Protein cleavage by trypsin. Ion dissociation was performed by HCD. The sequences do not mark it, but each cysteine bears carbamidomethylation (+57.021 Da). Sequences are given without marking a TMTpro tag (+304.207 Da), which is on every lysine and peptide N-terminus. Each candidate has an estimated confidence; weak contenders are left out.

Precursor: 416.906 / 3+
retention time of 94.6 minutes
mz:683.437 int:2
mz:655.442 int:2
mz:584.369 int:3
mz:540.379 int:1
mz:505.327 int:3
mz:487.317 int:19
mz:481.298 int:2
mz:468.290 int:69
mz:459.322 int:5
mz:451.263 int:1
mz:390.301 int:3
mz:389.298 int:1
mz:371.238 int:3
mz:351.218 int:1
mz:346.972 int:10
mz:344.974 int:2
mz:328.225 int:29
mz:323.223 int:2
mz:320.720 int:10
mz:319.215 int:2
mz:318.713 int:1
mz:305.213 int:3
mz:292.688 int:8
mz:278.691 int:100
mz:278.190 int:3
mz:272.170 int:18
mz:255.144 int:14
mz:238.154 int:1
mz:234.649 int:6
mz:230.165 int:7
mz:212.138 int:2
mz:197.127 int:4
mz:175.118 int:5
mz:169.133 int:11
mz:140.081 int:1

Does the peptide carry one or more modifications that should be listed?
Yes, namely phosphorylation on S2.

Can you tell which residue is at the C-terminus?
It is arginine (R).

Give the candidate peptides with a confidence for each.
LS(+79.97)PVPVPR
Reliability: 0.99

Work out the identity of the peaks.
y4	468.290
b2-H3PO4	487.317
y2	272.170
y2-NH3	255.144
internal PV-CO	169.133
y4++	234.649
y1	175.118
internal PV	197.127
y3	371.238
b3-H3PO4	584.369
whole tag	305.213
a1	390.301
b4-H3PO4	683.437
y4-NH3	451.263

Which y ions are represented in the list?
y1, y2, y3 and y4.